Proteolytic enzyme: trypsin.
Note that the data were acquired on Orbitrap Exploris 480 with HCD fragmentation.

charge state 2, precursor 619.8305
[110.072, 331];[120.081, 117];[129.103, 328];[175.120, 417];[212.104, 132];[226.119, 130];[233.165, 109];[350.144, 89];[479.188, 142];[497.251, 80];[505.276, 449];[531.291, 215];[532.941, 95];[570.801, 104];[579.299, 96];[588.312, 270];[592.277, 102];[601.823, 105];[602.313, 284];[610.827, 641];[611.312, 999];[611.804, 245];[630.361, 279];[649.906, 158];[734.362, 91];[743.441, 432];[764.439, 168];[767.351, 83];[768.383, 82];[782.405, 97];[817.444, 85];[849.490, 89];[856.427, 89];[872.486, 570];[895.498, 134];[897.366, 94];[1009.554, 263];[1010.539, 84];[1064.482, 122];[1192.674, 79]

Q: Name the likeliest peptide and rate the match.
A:
- QTHELVENLR: secure, 99%

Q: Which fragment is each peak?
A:
175.12  y1
531.29  y4
630.36  y5
743.44  y6
872.49  y7
1009.55  y8
505.28  y8^2
212.10  b2-H2O
350.14  b3-NH3
479.19  b4-NH3
592.28  b5-NH3
610.83  p-H2O^2
611.31  p-NH3^2
110.07  immonium H

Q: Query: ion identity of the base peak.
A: m/z 611.312 corresponds to p-NH3^2, i.e. the whole peptide after loss of ammonia.